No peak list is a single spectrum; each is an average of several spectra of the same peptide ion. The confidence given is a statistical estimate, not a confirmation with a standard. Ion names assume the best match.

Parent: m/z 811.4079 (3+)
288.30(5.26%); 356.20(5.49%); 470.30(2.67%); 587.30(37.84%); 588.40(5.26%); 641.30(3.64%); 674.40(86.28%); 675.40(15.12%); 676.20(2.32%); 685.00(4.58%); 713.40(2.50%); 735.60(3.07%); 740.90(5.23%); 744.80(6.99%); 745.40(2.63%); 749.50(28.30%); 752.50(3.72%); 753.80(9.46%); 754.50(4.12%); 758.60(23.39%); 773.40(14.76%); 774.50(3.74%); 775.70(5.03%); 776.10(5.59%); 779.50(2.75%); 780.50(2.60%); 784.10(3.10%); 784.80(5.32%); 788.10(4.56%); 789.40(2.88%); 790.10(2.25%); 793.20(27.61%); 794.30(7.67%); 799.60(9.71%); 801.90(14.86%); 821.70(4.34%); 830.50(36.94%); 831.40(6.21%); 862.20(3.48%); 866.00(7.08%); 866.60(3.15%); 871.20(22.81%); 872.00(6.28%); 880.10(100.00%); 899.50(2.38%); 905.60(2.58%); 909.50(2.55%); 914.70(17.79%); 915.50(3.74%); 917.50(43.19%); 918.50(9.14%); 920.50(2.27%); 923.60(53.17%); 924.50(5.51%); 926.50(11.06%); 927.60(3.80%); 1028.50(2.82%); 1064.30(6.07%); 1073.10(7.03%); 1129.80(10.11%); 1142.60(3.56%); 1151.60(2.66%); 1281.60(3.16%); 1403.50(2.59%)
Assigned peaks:
* 288.30 = y2
* 587.30 = y5
* 588.40 = y5 isotope
* 674.40 = y6
* 675.40 = y6 isotope
* 685.00 = b12(2+)
* 713.40 = b6
* 749.50 = b13-H2O(2+)
* 753.80 = y14(2+)
* 758.60 = b13(2+)
* 773.40 = y7
* 774.50 = y7 isotope
* 793.20 = b14-H2O(2+) or b14-NH3(2+)
* 801.90 = b14(2+) or y15-H2O(2+)
* 830.50 = y8 or b15(2+)
* 871.20 = b16-H2O(2+)
* 880.10 = b16(2+)
* 899.50 = y9-H2O
* 909.50 = b8-NH3
* 914.70 = b17-H2O(2+)
* 917.50 = y9
* 918.50 = y9 isotope
* 923.60 = b17(2+)
* 926.50 = b8
* 927.60 = b8 isotope
* 1073.10 = b20(2+)
* 1129.80 = b21(2+)
* 1151.60 = y11
* 1281.60 = b11
Sequences that fit:
1. VLYSHLVNPEESFSGVSPSDIR (confident, 99%)
Modifications: none
Formula: C108H166N28O36
Matched intensity: 80%
Backbone bonds with an ion: 10 of 21
Species: Schizosaccharomyces pombe
Order not shown by the fragments: V1-L6, V7-N8, P9-E11, S14-G15, P18-D20

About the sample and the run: Sample origin: Schizosaccharomyces pombe. Ions fragmented via CID. Fragment masses are of low resolution, good to about 0.5 m/z.